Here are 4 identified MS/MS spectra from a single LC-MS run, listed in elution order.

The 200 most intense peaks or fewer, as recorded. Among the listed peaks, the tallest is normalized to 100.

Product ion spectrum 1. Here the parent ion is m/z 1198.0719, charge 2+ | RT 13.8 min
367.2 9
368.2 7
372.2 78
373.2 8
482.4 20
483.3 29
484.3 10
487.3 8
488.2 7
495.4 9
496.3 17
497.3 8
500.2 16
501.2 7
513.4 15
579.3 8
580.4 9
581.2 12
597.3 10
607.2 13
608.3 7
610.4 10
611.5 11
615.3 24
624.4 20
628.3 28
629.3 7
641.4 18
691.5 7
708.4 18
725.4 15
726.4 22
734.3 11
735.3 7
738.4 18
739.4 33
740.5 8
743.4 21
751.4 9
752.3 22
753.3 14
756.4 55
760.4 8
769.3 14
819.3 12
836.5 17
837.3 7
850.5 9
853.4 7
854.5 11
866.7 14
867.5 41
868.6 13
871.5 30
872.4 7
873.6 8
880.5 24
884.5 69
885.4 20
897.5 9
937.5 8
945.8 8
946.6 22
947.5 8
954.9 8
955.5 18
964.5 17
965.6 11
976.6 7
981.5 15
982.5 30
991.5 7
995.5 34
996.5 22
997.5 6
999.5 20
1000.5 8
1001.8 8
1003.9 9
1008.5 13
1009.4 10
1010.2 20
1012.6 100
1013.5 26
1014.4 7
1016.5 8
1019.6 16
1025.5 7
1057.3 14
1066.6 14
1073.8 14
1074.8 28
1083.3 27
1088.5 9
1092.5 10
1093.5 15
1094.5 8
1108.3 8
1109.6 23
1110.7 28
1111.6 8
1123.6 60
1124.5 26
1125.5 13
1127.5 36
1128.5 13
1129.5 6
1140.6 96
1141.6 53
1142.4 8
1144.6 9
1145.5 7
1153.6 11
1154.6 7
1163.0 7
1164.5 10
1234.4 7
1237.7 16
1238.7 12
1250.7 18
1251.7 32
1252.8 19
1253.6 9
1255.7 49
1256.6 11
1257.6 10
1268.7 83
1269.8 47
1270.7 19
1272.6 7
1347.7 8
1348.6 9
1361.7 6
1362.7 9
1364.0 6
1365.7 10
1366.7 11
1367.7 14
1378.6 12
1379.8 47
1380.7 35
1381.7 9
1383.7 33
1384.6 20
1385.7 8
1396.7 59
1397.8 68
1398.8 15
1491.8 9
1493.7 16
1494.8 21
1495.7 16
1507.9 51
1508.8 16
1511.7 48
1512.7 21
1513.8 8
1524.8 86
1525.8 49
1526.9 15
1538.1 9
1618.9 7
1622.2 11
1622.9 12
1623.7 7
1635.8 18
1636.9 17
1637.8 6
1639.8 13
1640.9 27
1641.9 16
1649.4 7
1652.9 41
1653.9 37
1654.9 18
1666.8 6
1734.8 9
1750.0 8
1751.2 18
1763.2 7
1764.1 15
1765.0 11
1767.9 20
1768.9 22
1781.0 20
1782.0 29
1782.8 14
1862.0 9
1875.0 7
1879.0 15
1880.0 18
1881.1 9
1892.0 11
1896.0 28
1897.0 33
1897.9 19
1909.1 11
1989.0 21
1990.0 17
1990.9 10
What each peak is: 1268.7 [y11], 372.2 [b3], 1269.8 [y11 iso1], 867.5 [y7], 995.5 [y8], 739.4 [y6], 483.3 [b4-NH3], 996.5 [y8 iso1], 1781.0 [y15], 482.4 [b4-H2O], 500.2 [b4], 1066.6 [y9], 607.2 [y5-H2O], 868.6 [y7 iso1], 1153.6 [y10], 484.3 [b4-NH3 iso1], 373.2 [b3 iso1], 740.5 [y6 iso1], 1108.3 [b9-NH3], 1154.6 [y10 iso1], 501.2 [b4 iso1]
Possible identities:
* NEKQLDFSYDSAQKNPYFAK as its M+2 isotope [confident, 99%]
Intensity explained: 14%; Backbone bonds with an ion: 9 of 19; Source protein: Uncharacterized protein (mhp360, Q600U4); Location: 3-22

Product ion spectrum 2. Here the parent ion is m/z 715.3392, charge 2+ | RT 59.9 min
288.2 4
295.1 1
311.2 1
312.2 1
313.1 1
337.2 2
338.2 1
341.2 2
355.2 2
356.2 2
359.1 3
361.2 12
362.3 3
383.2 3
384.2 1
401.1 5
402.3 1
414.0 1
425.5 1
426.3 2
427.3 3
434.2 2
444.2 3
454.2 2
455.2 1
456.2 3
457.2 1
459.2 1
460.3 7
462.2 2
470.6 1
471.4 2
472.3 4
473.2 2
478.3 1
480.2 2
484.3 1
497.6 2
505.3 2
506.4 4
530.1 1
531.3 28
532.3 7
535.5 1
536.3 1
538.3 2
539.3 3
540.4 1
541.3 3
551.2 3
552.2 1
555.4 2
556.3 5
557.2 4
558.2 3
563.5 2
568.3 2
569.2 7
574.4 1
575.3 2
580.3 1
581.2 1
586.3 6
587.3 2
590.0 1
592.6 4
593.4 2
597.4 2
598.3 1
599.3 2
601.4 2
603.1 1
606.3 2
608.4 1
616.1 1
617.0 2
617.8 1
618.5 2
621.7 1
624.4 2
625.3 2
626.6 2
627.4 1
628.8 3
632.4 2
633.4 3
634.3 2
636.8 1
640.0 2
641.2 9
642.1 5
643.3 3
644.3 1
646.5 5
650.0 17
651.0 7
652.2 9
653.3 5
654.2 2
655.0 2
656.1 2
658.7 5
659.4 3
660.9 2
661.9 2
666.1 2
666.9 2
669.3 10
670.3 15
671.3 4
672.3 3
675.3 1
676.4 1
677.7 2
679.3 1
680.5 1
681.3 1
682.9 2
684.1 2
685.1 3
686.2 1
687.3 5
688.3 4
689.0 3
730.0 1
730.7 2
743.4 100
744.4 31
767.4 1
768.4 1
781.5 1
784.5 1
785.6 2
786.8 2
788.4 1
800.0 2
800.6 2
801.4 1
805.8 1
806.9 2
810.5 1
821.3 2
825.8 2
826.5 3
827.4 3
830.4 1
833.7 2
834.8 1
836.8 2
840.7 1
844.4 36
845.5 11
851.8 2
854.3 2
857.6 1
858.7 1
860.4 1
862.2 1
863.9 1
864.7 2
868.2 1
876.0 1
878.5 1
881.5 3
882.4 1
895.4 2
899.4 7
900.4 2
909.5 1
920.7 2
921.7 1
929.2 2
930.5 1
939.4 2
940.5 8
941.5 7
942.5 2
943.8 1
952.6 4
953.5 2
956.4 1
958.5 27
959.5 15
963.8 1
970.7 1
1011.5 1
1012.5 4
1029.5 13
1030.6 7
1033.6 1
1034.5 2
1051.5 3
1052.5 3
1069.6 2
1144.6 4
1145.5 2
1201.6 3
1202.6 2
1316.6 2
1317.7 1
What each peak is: 743.4 [y6], 844.4 [y7], 744.4 [y6 iso1], 531.3 [y4], 958.5 [y8], 650.0 [y12-H2O 2+], 959.5 [y8 iso1], 670.3 [b7-NH3], 1029.5 [y9], 361.2 [y2], 845.5 [y7 iso1], 669.3 [b7-H2O], 940.5 [y8-H2O], 460.3 [y3], 899.4 [b9], 569.2 [b6-NH3], 1030.6 [y9 iso1], 532.3 [y4 iso1], 586.3 [b6], 401.1 [b4], 687.3 [b7], 646.5 [y5], 671.3 [b7-NH3 iso1], 472.3 [b5], 1012.5 [y9-NH3], 1144.6 [y10], 1052.5 [b11-NH3], 383.2 [b4-H2O], 1051.5 [b11-H2O], 881.5 [b9-H2O], 444.2 [a5], 362.3 [y2 iso1], 1201.6 [y11], 1069.6 [b11], 568.3 [b6-H2O], 454.2 [b5-H2O], 1202.6 [y11 iso1], 900.4 [b9 iso1], 587.3 [b6 iso1], 1145.5 [y10 iso1], 402.3 [b4 iso1], 384.2 [b4-H2O iso1], 882.4 [b9-H2O iso1]
Possible identities:
* LN(+0.98)GDANTPDAVWR [confident, 99%]
Precursor error: +0.3 ppm; Intensity explained: 58%; Backbone bonds with an ion: 10 of 12; Source protein: Probable cytosol aminopeptidase (pepA, Q600J3); Location: 288-300

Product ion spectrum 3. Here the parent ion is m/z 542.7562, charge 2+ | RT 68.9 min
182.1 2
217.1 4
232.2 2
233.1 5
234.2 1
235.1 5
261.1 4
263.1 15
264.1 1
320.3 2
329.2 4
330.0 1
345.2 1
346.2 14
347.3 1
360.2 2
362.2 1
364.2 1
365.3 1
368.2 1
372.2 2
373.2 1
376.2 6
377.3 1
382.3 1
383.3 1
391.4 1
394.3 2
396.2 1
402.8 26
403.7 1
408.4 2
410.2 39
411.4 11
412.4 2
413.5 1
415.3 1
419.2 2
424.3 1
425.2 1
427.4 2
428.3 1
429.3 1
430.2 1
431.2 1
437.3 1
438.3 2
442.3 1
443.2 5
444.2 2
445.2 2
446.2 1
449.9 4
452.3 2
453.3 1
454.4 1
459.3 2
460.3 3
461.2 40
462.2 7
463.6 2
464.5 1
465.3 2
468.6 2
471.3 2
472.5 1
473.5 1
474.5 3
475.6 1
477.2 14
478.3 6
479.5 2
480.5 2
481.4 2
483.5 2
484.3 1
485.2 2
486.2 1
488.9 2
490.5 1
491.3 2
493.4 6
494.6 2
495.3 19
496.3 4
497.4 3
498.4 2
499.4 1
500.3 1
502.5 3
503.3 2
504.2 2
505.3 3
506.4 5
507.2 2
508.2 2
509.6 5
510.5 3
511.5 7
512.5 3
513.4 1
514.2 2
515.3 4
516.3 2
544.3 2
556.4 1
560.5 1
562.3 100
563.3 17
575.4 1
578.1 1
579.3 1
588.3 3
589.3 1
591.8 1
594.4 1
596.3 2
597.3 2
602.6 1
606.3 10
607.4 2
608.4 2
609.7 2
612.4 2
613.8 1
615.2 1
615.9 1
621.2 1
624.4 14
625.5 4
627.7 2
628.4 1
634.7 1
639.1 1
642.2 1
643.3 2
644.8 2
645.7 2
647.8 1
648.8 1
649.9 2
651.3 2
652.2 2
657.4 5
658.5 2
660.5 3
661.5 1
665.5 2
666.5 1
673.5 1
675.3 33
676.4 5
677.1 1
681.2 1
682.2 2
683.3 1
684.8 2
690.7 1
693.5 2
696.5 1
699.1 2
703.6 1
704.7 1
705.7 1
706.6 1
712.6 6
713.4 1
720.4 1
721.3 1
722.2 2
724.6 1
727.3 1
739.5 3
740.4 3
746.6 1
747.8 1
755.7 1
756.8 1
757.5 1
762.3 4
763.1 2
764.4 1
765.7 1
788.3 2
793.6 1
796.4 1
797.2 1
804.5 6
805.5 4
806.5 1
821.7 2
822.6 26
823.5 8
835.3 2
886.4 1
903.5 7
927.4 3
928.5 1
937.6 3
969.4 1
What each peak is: 562.3 [y5], 461.2 [y4], 410.2 [b3], 675.3 [y6], 822.6 [y7], 402.8 [y7-H2O 2+], 495.3 [a4], 563.3 [y5 iso1], 263.1 [b2], 624.4 [b5], 346.2 [y3], 606.3 [b5-H2O], 823.5 [y7 iso1], 462.2 [y4 iso1], 804.5 [y7-H2O], 443.2 [y4-H2O], 676.4 [y6 iso1], 235.1 [a2], 657.4 [y6-H2O], 625.5 [b5 iso1], 505.3 [b4-H2O], 596.3 [a5], 607.4 [b5-H2O iso1], 232.2 [y2], 658.5 [y6-H2O iso1]
Possible identities:
* FDFLTN(+0.98)NGR [confident, 98%]
Precursor error: -0.6 ppm; Intensity explained: 54%; Backbone bonds with an ion: 6 of 8; Source protein: Uncharacterized protein (mhp493, Q600G2); Location: 93-101

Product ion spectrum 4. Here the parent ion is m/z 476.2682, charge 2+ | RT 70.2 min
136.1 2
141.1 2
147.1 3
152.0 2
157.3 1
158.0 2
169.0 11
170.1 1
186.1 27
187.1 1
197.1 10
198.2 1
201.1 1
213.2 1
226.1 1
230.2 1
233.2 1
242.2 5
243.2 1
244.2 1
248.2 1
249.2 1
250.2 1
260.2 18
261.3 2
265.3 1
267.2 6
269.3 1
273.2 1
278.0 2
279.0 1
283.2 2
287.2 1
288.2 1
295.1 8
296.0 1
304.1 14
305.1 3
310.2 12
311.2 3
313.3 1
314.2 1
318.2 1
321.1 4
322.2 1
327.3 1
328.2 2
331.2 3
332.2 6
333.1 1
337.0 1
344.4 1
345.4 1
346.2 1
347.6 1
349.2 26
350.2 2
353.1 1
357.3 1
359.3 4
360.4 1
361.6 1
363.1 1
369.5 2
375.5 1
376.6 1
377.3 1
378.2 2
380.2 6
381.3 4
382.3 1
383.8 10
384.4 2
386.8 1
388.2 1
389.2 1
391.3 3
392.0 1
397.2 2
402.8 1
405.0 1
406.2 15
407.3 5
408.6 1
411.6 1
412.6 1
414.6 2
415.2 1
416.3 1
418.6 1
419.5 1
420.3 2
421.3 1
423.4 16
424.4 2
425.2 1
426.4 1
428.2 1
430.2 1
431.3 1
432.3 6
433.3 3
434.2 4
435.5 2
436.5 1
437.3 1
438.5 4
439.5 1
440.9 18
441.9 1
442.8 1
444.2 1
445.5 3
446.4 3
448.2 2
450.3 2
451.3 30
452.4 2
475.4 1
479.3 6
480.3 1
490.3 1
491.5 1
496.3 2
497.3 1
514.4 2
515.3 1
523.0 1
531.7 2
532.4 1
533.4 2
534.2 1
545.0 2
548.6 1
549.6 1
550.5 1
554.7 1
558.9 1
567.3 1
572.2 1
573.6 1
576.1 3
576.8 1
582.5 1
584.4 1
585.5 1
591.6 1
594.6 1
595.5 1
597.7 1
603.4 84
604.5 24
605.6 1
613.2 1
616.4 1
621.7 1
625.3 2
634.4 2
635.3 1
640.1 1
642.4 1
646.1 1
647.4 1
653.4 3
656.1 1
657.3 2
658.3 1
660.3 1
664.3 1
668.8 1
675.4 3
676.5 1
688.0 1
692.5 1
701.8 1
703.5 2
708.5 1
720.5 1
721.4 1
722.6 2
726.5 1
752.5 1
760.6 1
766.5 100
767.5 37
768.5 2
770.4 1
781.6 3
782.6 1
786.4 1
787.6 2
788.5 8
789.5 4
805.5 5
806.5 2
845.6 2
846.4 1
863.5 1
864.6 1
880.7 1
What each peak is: 766.5 [y6], 603.4 [y5], 767.5 [y6 iso1], 186.1 [b2], 349.2 [b3], 604.5 [y5 iso1], 440.9 [y7 2+], 260.2 [y2], 169.0 [b2-NH3], 383.8 [y6 2+], 788.5 [b7-NH3], 332.2 [b3-NH3], 479.3 [b4-NH3], 242.2 [y2-H2O], 805.5 [b7], 789.5 [b7-NH3 iso1], 359.3 [y3], 147.1 [y1], 331.2 [b3-H2O], 675.4 [b6-NH3], 806.5 [b7 iso1], 350.2 [b3 iso1], 496.3 [b4], 360.4 [y3 iso1], 497.3 [b4 iso1], 480.3 [b4-NH3 iso1], 676.5 [b6-NH3 iso1]
Possible identities:
* ANYFPVLK [confident, 99%]
Precursor error: -0.7 ppm; Intensity explained: 56%; Backbone bonds with an ion: 7 of 7; Source protein: Protein p97 cilium adhesin (P97, Q601L9); Location: 231-238

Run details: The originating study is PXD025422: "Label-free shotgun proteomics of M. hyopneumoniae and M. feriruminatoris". Species in the dataset: Mesomycoplasma hyopneumoniae 232 and Mycoplasma feriruminatoris. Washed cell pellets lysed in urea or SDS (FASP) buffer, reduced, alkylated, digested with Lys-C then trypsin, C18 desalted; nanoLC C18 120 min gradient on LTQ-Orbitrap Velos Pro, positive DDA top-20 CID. Sample details: strain: 232; material: cells; medium: Hayflick medium without glucose with 0.5% sodium pyruvate; time: 48 h growth. Enzyme used for proteolysis: trypsin. The measurements used LTQ Orbitrap Velos as the mass spectrometer and CID for fragmentation. Fragments were measured at unit resolution, so match them within 0.5 m/z.